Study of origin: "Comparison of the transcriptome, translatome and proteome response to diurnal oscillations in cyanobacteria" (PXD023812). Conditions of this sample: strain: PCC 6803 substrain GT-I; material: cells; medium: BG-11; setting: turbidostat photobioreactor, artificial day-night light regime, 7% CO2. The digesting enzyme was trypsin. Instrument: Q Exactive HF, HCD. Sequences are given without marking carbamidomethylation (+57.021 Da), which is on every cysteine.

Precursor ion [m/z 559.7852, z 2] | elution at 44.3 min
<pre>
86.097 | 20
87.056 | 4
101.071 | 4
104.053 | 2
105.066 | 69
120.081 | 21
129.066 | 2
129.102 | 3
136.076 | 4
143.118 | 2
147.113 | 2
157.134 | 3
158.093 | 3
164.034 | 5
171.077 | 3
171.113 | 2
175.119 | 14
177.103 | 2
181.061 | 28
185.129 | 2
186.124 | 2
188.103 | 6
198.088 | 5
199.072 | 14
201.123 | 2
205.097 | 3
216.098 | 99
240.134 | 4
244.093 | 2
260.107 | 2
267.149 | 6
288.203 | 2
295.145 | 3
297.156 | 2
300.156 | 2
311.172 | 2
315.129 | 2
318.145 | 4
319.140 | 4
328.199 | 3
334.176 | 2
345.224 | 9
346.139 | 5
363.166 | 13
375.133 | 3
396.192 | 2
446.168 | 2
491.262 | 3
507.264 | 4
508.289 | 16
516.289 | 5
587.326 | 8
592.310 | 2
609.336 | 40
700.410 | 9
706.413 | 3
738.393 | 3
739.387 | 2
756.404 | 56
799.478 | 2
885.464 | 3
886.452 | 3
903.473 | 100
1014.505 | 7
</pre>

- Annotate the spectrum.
  175.119 y1 +R, 288.203 y2 +L, 345.224 y3 +G, 508.289 y4 +Y, 609.336 y5 +T, 756.404 y6 +F, 903.473 y7 +F, 216.098 b2 +SQ, 363.166 b3 +F, 158.093 y1-NH3, 328.199 y3-NH3, 491.262 y4-NH3, 592.310 y5-NH3, 738.393 y6-H2O, 885.464 y7-H2O, 886.452 y7-NH3, 1014.505 y8-NH3, 507.264 y8-H2O^2+, 198.088 b2-H2O, 199.072 b2-NH3, 346.139 b3-NH3, 188.103 a2, 143.118 GL-CO internal, 171.113 GL internal, 267.149 FF-CO internal, 295.145 FF internal, 334.176 YGL internal, 396.192 FFT internal, 86.097 immonium L/I, 101.071 immonium Q, 120.081 immonium F, 136.076 immonium Y

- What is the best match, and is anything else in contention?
  SQFFTYGLR (prob. 99%)
Probably co-isolated: GFNVLAGGGLGR (2+), giving 205.097 b2, 319.140 b3, 516.289 y6, 587.326 y7, 700.410 y8, 799.478 y9